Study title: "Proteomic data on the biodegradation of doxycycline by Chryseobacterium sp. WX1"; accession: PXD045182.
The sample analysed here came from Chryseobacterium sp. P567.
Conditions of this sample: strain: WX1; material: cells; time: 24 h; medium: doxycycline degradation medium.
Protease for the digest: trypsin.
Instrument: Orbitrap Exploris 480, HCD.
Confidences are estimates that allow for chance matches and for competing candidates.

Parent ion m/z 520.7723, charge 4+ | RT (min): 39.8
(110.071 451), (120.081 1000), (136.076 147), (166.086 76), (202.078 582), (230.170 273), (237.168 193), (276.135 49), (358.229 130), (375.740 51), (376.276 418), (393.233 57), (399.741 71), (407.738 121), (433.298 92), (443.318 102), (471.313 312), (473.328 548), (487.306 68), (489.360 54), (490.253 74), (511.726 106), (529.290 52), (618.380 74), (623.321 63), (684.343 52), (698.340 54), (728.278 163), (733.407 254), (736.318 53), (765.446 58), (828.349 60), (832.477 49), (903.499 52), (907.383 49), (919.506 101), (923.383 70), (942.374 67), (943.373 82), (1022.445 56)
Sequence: [+229.1629]-MEM[+15.9949]DGNVLFPPMPK[+229.1629]
ID confidence: 0.60
Alternative assignments: [+229.1629]-MEMDGNVLFPPM[+15.9949]PK[+229.1629] 0.25
Same sequence; the site is what is uncertain.
Protein match: Damage-inducible protein DinB (EU348_10915, A0A411DMR8)
Location: 110-123
Identified fragments (best match): imm F 120.081 | whole tag 230.170 | y2^2 237.168 | y1 376.276 | y5^2 399.741 | y2 473.328 | b2 490.253 | b6 923.383 | b7 1022.445